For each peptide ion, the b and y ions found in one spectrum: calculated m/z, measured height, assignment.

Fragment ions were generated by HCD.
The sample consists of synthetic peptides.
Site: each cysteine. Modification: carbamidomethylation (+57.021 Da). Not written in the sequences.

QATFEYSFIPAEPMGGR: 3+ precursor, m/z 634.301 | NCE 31
(814.3876 100) = y8
(517.2551 44) = y5
(407.6974 23) = y8^2
(646.2977 16) = y6
(577.2617 15) = b5
(175.1190 14) = y1
(717.3348 13) = y7
(259.1312 8) = y5^2
(289.1619 5) = y3
(974.4254 5) = b8
(927.4717 4) = y9
(200.1030 3) = b2
(420.2024 2) = y4
(827.3570 2) = b7
(1087.5095 2) = b9
(448.2191 1) = b4
(301.1506 1) = b3
(1161.5721 1) = y11
(232.1404 1) = y2
(740.3250 1) = b6
(210.6048 1) = y4^2

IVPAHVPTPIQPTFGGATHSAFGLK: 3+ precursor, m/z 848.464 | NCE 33
(1390.7114 100) = y14
(617.3770 58) = b6
(1045.5425 46) = y11
(759.4148 45) = y7
(1192.6110 28) = y12
(518.3085 24) = b5
(695.8593 24) = y14^2
(213.1598 19) = b2
(147.1128 17) = y1
(864.9570 16) = y17^2
(1153.6729 14) = b11
(622.3559 14) = y6
(964.0073 13) = y19^2
(1293.6586 12) = y13
(988.5211 12) = y10
(860.4625 12) = y8
(268.1656 10) = y5^2
(1025.6143 10) = b10
(523.2749 10) = y11^2
(317.2183 9) = y3
(815.4774 8) = b8
(596.8091 8) = y12^2
(464.2867 7) = y4
(647.3329 6) = y13^2
(577.3400 5) = b11^2
(535.3239 5) = y5
(260.1969 4) = y2
(381.2496 4) = b4

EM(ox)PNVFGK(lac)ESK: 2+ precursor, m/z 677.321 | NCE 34
(1077.5575 100) = y9
(767.3934 97) = y6
(147.1128 49) = y1
(620.3250 35) = y5
(277.0853 27) = b2
(866.4618 27) = y7
(539.2824 20) = y9^2
(234.1448 19) = y2
(980.5048 18) = y8
(563.3035 13) = y4

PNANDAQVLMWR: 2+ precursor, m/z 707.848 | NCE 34
(175.1190 100) = y1
(212.1030 10) = b2
(1132.5568 7) = y9
(1203.5939 7) = y10
(704.3912 6) = y5
(903.4869 6) = y7
(492.2387 5) = y3
(283.1401 5) = b3
(1018.5139 5) = y8
(605.3228 4) = y4
(1317.6368 4) = y11

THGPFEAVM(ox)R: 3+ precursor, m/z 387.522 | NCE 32
(175.1190 100) = y1
(492.2599 83) = y4
(421.2228 77) = y3
(322.1544 59) = y2
(540.2565 44) = b5
(669.2991 39) = b6
(239.1139 29) = b2
(296.1353 24) = b3
(740.3362 11) = b7
(370.6718 8) = b7^2
(246.6336 6) = y4^2
(530.2557 5) = y9^2
(621.3025 4) = y5
(270.6319 4) = b5^2
(433.2155 3) = y7^2
(420.2060 2) = b8^2

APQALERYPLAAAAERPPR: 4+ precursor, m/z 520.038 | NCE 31
(594.3321 100) = y16^3
(637.0182 88) = y17^3
(570.6530 44) = y15^3
(272.1717 23) = y2
(669.3692 22) = y18^3
(469.7620 21) = y9^2
(574.8304 21) = y11^2
(169.0972 19) = b2
(175.1190 18) = y1
(297.1557 13) = b3
(363.2063 11) = y6^2
(369.2245 10) = y3
(526.3040 8) = y10^2
(570.3091 8) = b16^3
(570.3140 8) = b10^2
(676.8697 6) = b13^2
(489.9442 5) = y13^3
(654.3682 3) = y5
(263.1664 3) = y4^2
(656.3621 2) = y12^2
(532.9584 2) = y14^3
(368.1928 1) = b4
(929.4839 1) = b8

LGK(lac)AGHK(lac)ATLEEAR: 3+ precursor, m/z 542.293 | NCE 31
(756.3943 100) = y13^2
(789.4101 39) = y7
(627.8255 37) = y11^2
(718.3730 35) = y6
(727.8835 35) = y12^2
(504.2412 29) = y4
(246.1561 27) = y2
(371.2289 25) = b3
(563.7962 24) = y9^2
(171.1128 21) = b2
(175.1190 21) = y1
(989.5262 20) = y8
(592.3069 15) = y10^2
(617.3253 15) = y5
(375.1987 13) = y3
(418.7349 9) = b7^2
(1183.6066 8) = y10
(395.2087 5) = y7^2
(495.2667 5) = y8^2
(636.3464 5) = b6
(504.7773 5) = b9^2
(1254.6437 4) = y11
(454.2534 3) = b8^2
(907.4996 3) = b8
(836.4625 3) = b7
(442.2660 3) = b4
(1126.5851 2) = y9
(318.6768 2) = b6^2
(1008.5472 2) = b9
(561.3193 1) = b10^2
(309.1663 1) = y5^2
(359.6901 1) = y6^2
(625.8406 1) = b11^2
(725.8804 1) = b13^2
(1250.6740 1) = b11

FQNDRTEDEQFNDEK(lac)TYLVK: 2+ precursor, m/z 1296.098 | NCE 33
(1006.4225 100) = b8
(246.1812 65) = y2
(1768.7045 48) = b14
(147.1128 46) = y1
(1135.4651 46) = b9
(1263.5237 45) = b10
(1639.6619 34) = b13
(1410.5920 34) = b11
(522.3286 24) = y4
(1524.6350 23) = b12
(623.3763 23) = y5
(359.2653 20) = y3
(276.1343 20) = b2

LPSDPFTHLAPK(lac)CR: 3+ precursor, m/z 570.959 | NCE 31
(211.1441 100) = b2
(448.2191 97) = b8^2
(175.1190 94) = y1
(895.4308 42) = b8
(413.2031 34) = b4
(540.2797 25) = b10^2
(298.1761 25) = b3
(657.3243 16) = b6
(535.2657 14) = y3
(1008.5149 7) = b9
(632.3185 7) = y4
(768.8794 5) = b13^2
(758.3719 5) = b7
(703.3556 2) = y5
(750.8668 2) = y12^2
(1054.5463 1) = y8

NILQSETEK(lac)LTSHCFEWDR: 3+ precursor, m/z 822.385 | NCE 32
(228.1343 100) = b2
(175.1190 73) = y1
(476.2252 34) = y3
(685.3515 33) = b6
(341.2183 32) = b3
(605.2678 14) = y4
(775.8564 13) = y11^2
(998.9389 12) = y15^2
(568.7325 11) = y8^2
(290.1459 10) = y2
(752.3362 9) = y5
(456.6871 7) = y6^2
(558.2826 5) = b9^2
(777.3939 5) = b13^2
(1176.0522 3) = y18^2
(556.3090 2) = b5

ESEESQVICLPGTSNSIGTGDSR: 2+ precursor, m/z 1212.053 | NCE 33
(1248.5815 100) = y13
(262.1510 43) = y2
(1521.6962 36) = y15
(175.1190 31) = y1
(1634.7803 26) = y16
(346.1245 19) = b3
(1361.6655 17) = y14
(217.0819 12) = b2

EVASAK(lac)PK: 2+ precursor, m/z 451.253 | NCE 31
(244.1656 100) = y2
(602.3508 77) = y5
(515.3188 42) = y4
(444.2816 41) = y3
(229.1183 23) = b2
(147.1128 18) = y1
(301.6790 12) = y5^2
(337.1976 7) = y6^2
(300.1554 5) = b3
(329.6740 2) = b6^2
(772.4564 2) = y7
(386.7318 1) = y7^2

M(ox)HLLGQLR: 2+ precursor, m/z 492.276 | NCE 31
(175.1190 100) = y1
(699.4512 51) = y6
(586.3671 43) = y5
(473.2831 27) = y4
(285.1016 27) = b2
(398.1856 23) = b3
(418.7587 17) = y7^2
(405.2206 14) = b7^2
(836.5101 9) = y7
(511.2697 7) = b4
(288.2030 5) = y2
(416.2616 5) = y3
(696.3497 4) = b6
(237.1452 1) = y4^2

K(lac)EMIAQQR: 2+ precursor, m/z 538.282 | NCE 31
(746.3978 100) = y6
(330.1660 72) = b2
(502.2732 56) = y4
(461.2065 46) = b3
(175.1190 44) = y1
(615.3573 33) = y5
(431.2361 29) = y3
(875.4404 24) = y7
(303.1775 20) = y2
(308.1823 4) = y5^2
(773.3862 2) = b6
(323.1674 1) = b5^2
(574.2905 1) = b4